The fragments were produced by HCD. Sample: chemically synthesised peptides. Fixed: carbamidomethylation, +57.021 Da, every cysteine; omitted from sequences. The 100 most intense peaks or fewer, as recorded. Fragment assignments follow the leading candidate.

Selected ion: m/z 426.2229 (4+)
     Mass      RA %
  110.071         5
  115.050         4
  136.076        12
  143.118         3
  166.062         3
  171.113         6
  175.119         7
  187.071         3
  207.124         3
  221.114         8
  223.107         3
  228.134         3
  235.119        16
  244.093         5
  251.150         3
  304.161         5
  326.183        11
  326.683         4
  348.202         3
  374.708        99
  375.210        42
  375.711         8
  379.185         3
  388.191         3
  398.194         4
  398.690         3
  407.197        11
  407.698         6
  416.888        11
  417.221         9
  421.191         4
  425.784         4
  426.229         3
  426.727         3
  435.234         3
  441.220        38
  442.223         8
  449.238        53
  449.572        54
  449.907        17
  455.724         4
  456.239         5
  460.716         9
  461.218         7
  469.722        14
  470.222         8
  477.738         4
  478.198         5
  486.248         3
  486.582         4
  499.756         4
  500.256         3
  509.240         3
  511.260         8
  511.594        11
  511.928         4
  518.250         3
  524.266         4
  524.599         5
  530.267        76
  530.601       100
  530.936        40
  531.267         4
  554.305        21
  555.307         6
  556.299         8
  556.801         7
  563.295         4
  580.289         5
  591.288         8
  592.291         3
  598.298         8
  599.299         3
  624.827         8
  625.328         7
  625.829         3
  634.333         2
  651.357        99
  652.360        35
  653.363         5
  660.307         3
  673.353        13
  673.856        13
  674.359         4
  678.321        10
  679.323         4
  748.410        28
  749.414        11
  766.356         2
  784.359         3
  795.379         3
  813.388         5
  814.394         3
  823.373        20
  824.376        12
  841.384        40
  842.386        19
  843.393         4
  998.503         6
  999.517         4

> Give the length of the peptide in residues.
Length: 15 residues.

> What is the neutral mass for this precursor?
In daltons, 1700.862, from (m/z − 1.00728) × 4.

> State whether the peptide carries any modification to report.
No modifications to list.

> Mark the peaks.
y(1)+ +R 175.119
y(2)+ +E 304.161
y(3)+ +H 441.220
y(3)++ 221.114
y(4)+ +L 554.305
y(5)+ +P 651.357
y(5)++ 326.183
y(6)+ +P 748.410
y(6)++ 374.708
y(7)++ +Y 456.239
y(8)+ +S 998.503
y(8)++ 499.756
y(9)++ +I 556.299
y(10)++ +H 624.827
y(10)+++ 416.888
y(11)++ +P 673.353
y(11)+++ 449.238
y(13)+++ +GE 511.260
y(14)+++ +G 530.267
b(2)+ +IG 171.113
b(3)+ +G 228.134
b(6)+ +EPH 591.288
b(9)++ +ISY 477.738
y(5)-NH3+ 634.333
a(2)+ 143.118
a(6)+ 563.295
GG internal 115.050
GE internal 187.071
PH-CO internal 207.124
PH internal 235.119
GGE internal 244.093
HI internal 251.150
PHI internal 348.202
PHIS internal 435.234
PHISY internal 598.298
imm H 110.071
imm Y 136.076
y(5)++ iso1 326.683
y(6)++ iso1 375.210
y(6)++ iso2 375.711
y(10)+++ iso1 417.221
y(3)+ iso1 442.223
y(11)+++ iso1 449.572
y(11)+++ iso2 449.907
y(8)++ iso1 500.256
y(13)+++ iso1 511.594
y(13)+++ iso2 511.928
y(14)+++ iso1 530.601
y(14)+++ iso2 530.936
y(14)+++ iso3 531.267
y(4)+ iso1 555.307
y(9)++ iso1 556.801
b(6)+ iso1 592.291
PHISY internal iso1 599.299
y(10)++ iso1 625.328
y(10)++ iso2 625.829
y(5)+ iso1 652.360
y(5)+ iso2 653.363
y(11)++ iso1 673.856
y(11)++ iso2 674.359
y(6)+ iso1 749.414

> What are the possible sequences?
* IGGEPHISYPPLHER	very high